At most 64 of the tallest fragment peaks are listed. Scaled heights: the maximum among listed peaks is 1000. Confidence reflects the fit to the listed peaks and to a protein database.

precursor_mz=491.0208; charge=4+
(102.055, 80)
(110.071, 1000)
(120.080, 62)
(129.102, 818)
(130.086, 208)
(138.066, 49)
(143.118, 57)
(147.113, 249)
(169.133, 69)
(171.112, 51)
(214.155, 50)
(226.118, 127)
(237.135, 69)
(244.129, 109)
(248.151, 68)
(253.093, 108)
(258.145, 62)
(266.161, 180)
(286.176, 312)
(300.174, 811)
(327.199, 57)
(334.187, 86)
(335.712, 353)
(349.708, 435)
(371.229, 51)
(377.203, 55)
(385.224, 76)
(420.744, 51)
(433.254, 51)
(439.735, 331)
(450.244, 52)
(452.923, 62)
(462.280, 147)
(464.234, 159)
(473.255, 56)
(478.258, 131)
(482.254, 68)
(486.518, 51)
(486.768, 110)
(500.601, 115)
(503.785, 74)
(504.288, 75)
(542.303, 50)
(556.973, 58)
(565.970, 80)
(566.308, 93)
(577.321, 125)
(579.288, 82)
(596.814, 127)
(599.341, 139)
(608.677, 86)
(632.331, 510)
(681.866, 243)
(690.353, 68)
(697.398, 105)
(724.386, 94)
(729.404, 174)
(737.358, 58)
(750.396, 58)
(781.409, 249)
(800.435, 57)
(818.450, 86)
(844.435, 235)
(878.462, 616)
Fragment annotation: imm(E) (102.06); imm(H) (110.07); imm(F) (120.08); y1-H2O (129.10); y1-NH3 (130.09); int(VA-CO) (143.12); y1 (147.11); int(VA) (171.11); int(VH) (237.14); int(DK) (244.13); b2-H2O (248.15); y2-H2O (258.15); b2 (266.16); b5++ (300.17); int(PVH) (334.19); b6++ (349.71); y3 (377.20); b7++ (385.22); b8++ (420.74); int(PVHV) (433.25); y8++ (439.74); b4 (462.28); y4 (464.23); b9++ (478.26); parent-H2O++++ (486.52); parent-NH3++++ (486.77); y14+++ (500.60); y9++ (503.79); y9++ isotope (504.29); b10++ (542.30); y16+++ (565.97); y16+++ isotope (566.31); y5 (577.32); y11++ (596.81); b5 (599.34); y17+++ (608.68); y12++ (632.33); y13++ (681.87); y6 (724.39); y14++ (750.40); y7 (781.41); y8 (878.46)
Proposed sequence: HKPVHVAADKPGFLSTEK, probability 0.99
Chemical formula: C89H141N25O25; Protein: PEGA domain-containing protein (Amuc_1752, B2UML4); Residues whose order the peaks leave open: P3-V4, T16-E17

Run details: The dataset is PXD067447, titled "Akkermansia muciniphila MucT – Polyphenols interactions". organism=Akkermansia muciniphila ATCC BAA-835. The sample: strain: MucT (ATCC BAA-835); material: cells; medium: basal medium; treatment: vehicle control; time: 21 h. Digestion of the proteins employed trypsin. Acquired on Orbitrap Exploris 480 with HCD.